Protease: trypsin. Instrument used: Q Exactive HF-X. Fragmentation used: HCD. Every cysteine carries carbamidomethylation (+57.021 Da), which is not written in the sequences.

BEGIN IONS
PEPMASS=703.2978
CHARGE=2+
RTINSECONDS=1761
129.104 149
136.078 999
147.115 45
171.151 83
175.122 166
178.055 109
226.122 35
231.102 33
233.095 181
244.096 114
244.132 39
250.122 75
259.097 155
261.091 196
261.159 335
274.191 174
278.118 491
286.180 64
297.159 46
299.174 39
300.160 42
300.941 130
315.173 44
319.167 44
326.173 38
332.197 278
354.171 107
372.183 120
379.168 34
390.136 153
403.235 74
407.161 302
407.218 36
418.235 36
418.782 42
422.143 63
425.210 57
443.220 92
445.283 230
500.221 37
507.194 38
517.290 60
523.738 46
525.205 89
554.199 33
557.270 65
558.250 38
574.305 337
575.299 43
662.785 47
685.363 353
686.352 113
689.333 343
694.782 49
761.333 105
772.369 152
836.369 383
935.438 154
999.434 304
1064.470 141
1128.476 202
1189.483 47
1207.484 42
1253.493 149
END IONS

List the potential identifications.
YNEYM[Oxidation]DGNEVR
Estimated confidence: confident, 99%

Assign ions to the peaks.
136.078 immonium Y, 175.122 y1, 244.096 internal-NE, 250.122 a2, 261.091 b2-NH3, 274.191 y2, 278.118 b2, 379.168 a3, 390.136 b3-NH3, 403.235 y3, 407.161 b3, 500.221 y8++, 554.199 internal-NEYM[Oxidation], 557.270 y5-NH3, 574.305 y5, 689.333 y6, 694.782 prec-NH3++, 772.369 y7-CH4SO, 836.369 y7, 935.438 y8-CH4SO, 999.434 y8, 1128.476 y9

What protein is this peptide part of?
DUF1934 domain-containing protein (CNY62_06810, A0A291KFY6, Brochothrix thermosphacta), residues 77 to 87; number of other genes with the same peptide: 1.

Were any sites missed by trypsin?
Missed cleavages: none.

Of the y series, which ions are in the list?
y1, y2, y3, y5, y6, y7, y8 and y9.